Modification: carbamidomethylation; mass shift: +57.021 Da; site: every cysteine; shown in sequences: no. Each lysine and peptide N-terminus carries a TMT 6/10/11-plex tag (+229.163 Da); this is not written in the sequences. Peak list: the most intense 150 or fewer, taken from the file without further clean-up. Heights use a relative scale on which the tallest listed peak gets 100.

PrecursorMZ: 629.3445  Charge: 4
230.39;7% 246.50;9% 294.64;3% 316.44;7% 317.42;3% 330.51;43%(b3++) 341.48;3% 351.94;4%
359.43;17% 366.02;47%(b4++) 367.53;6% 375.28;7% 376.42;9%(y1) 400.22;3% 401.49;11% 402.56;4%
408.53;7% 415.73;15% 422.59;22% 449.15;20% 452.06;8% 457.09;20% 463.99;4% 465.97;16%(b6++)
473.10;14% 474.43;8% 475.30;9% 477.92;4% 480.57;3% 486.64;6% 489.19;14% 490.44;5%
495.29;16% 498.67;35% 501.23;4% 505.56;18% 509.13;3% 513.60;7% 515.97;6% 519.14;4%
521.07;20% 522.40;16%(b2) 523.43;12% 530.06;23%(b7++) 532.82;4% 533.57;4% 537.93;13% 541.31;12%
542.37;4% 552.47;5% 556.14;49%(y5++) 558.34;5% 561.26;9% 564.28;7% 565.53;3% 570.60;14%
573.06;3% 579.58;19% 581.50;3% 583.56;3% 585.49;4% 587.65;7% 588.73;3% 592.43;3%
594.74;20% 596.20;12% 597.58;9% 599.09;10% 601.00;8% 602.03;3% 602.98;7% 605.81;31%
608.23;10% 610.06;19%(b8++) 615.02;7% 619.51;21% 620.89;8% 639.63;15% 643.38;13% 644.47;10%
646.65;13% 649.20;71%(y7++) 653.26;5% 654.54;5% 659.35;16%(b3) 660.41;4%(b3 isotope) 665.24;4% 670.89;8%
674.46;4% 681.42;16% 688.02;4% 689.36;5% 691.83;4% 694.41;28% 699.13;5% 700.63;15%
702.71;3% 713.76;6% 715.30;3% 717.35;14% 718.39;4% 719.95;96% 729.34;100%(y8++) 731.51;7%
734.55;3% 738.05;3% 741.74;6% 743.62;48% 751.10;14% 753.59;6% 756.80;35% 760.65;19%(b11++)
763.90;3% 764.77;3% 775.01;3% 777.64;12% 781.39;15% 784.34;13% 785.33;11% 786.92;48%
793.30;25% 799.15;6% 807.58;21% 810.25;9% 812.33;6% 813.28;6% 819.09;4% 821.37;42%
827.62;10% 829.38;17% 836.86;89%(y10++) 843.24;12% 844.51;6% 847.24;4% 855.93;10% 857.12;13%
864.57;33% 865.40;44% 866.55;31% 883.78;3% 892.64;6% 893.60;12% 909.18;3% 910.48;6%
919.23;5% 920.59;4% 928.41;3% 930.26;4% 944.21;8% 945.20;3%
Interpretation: YEHALSQCSVDVYKK 0.99
Mods: only the fixed ones | Monoisotopic mass: 2513.3557 Da | Share of listed intensity explained: 26% | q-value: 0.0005 | From protein: Dynactin subunit 1 (DCTN1, Q14203) | Species: Homo sapiens

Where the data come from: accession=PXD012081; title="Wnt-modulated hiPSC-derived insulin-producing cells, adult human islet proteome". Sample from Homo sapiens. Conditions of this sample: run type: fraction series; material: hiPSC-derived pancreatic endocrine cells and adult pancreatic islets (mixed in TMT pool); extract: basic pH reversed-phase peptide fraction. Cleavage enzyme: trypsin. The instrument in this experiment was Orbitrap Fusion; ions were fragmented by CID. Expect fragment mass errors of up to 0.5 m/z.